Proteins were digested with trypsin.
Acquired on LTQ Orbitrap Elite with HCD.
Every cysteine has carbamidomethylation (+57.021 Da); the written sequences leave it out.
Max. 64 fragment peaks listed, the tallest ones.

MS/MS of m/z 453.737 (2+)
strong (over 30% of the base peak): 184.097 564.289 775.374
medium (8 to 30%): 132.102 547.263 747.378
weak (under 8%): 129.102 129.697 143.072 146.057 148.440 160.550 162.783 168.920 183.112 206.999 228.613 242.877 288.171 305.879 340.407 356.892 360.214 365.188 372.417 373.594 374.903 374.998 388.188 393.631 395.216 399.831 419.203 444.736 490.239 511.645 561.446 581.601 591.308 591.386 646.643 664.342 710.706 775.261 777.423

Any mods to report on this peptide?
Yes. Present: succinylation on K6.

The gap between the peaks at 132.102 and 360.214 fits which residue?
The match is lysine (K) with succinylation: gap 228.112, residue mass 228.111.

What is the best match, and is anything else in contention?
RFDAGK(succ)I (fairly high, 95%)

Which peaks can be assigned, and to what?
132.10	y_1+
360.21	y_2+
419.20	b_3+
490.24	b_4+
547.26	b_5+
775.37	b_6+
388.19	b_6++
747.38	a_6+
444.74	p-H2O++